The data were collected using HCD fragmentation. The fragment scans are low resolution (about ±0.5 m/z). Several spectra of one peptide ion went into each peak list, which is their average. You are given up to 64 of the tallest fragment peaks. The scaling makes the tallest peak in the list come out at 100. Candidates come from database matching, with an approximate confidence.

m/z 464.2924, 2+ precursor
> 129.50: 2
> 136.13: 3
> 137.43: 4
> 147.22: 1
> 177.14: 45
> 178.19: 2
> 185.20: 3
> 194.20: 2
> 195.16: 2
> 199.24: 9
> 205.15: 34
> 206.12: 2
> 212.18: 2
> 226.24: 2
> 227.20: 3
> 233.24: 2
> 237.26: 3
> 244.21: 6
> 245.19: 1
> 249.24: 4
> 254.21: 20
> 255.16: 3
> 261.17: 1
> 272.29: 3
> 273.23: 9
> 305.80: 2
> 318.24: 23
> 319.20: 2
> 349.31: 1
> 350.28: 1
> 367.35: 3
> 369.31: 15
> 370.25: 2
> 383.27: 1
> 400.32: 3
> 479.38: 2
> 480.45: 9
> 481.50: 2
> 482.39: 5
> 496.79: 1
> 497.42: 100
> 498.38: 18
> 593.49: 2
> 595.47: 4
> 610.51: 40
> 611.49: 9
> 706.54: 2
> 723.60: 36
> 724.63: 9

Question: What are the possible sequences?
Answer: GFLLPRPK
Chance of being right: 0.99

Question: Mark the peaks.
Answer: 177.14 = a2, 205.15 = b2, 227.20 = y2-NH3, 244.21 = y2, 249.24 = y4++, 318.24 = b3, 400.32 = y3, 497.42 = y4, 498.38 = y4 M+1, 593.49 = y5-NH3, 610.51 = y5, 611.49 = y5 M+1, 723.60 = y6, 724.63 = y6 M+1

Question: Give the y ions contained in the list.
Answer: y2, y3, y4, y5 and y6.

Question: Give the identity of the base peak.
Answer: The peak at m/z 497.42 comes from y4, that is, the last 4 residues (PRPK), charge 1+.

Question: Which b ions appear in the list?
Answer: b2 and b3.

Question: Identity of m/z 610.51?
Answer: The ion at m/z 610.51 is y5, corresponding to the last 5 residues (LPRPK), charge 1+.